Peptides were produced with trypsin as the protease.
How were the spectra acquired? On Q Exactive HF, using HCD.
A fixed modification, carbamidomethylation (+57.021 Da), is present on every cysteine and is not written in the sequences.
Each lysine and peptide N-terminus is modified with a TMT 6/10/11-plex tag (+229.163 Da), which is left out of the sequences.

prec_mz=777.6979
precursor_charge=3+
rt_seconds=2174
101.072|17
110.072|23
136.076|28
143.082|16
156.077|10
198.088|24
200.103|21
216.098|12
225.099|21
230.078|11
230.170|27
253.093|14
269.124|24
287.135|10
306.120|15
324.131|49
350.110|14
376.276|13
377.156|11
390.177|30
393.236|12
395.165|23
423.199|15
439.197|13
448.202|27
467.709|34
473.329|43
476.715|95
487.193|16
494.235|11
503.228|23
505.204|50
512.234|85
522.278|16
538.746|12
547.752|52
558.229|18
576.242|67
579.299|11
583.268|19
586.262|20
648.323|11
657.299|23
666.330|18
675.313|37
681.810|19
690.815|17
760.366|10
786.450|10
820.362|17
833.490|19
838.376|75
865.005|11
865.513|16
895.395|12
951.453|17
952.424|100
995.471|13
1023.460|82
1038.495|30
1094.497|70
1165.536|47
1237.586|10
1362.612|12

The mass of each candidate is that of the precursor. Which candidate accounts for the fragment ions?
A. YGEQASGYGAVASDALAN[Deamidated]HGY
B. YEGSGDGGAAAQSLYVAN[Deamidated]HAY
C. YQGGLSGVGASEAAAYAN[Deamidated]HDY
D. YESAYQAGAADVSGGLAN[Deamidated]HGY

B, peptide YEGSGDGGAAAQSLYVAN[Deamidated]HAY.

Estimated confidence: 99%
Fragment assignments: 101.07 (imm Q), 110.07 (imm H), 136.08 (imm Y), 143.08 (int AA), 198.09 (int QS-18), 200.10 (int AQ), 216.10 (int QS), 225.10 (int N[Deamidated]H-28), 230.08 (int GDG), 230.17 (intact tag), 253.09 (int N[Deamidated]H), 269.12 (int AQS-18), 287.14 (int AQS), 324.13 (int AN[Deamidated]H), 390.18 (y3), 393.24 (b1), 395.17 (int AN[Deamidated]HA), 423.20 (int VAN[Deamidated]H), 487.19 (y4-18), 505.20 (y4), 522.28 (b2), 576.24 (y5), 579.30 (b3), 648.32 (b4-18), 666.33 (b4), 675.31 (y6), 820.36 (b6-18), 838.38 (b6), 895.40 (b7), 951.45 (y8), 952.42 (b8), 995.47 (a9), 1023.46 (b9), 1038.50 (y9), 1094.50 (b10), 1165.54 (b11), 1237.59 (y11), 1362.61 (b13-18)